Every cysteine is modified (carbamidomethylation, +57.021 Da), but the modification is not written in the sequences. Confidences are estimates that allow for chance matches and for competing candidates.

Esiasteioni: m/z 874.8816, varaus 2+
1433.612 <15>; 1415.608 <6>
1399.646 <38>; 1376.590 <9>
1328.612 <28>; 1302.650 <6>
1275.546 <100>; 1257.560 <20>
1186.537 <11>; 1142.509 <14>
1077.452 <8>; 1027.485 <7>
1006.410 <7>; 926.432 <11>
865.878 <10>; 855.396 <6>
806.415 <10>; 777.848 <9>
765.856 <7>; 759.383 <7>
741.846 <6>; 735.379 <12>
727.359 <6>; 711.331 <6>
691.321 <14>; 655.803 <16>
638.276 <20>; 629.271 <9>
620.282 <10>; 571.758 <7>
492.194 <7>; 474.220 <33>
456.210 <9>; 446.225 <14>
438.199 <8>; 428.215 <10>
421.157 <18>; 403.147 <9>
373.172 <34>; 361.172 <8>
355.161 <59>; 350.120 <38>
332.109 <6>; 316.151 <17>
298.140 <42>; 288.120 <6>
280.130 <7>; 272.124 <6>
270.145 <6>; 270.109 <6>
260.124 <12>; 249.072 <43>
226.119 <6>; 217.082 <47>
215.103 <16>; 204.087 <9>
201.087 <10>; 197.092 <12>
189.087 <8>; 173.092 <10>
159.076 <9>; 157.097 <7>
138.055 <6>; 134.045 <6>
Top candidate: [Acetyl]-ATTGTPTADRGDAAATDD (99%)
Explained intensity: 80%
Backbone bonds with an ion: 12 of 17
Source protein: Dipeptidyl peptidase 9 (DPP9, Q86TI2)
Residues: 2-19
Taxon: Homo sapiens
Observed mass: 1747.749 Da
Labelled peaks: {"y(1)": 134.05, "y(2)": 249.07, "y(3)": 350.12, "y(4)": 421.16, "y(5)": 492.19, "y(10)": 1006.41, "y(11)": 1077.45, "y(13)": 1275.55, "y(13)++": 638.28, "y(14)": 1376.59, "y(15)": 1433.61, "b(2)": 215.10, "b(3)": 316.15, "b(4)": 373.17, "b(5)": 474.22, "b(12)": 1186.54, "b(14)": 1328.61, "b(15)": 1399.65, "y(3)-H2O": 332.11, "y(4)-H2O": 403.15, "y(13)-H2O++": 629.27, "y(15)-H2O": 1415.61, "b(2)-H2O": 197.09, "b(3)-H2O": 298.14, "b(4)-H2O": 355.16, "b(5)-H2O": 456.21, "b(13)-H2O++": 620.28, "b(14)-H2O++": 655.80, "b(15)-H2O++": 691.32, "b(16)-H2O++": 741.85, "a(5)": 446.23, "precursor-H2O++": 865.88, "TG internal": 159.08, "TA internal": 173.09, "TD-CO internal": 189.09, "TD internal": 217.08, "TTG internal": 260.12, "TAD-H2O internal": 270.11, "PTA internal": 270.15, "TAD internal": 288.12, "TTGT internal": 361.17}

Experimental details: Sampled organism(s): Homo sapiens. Recorded for this sample: material: cells; strain: 143B.TK- and its rho0 derivative (mixed); method: SILAC labelling, Q Exactive; silac mix: rho0 cells versus parental 143B.TK- cells. The fragments were produced by HCD.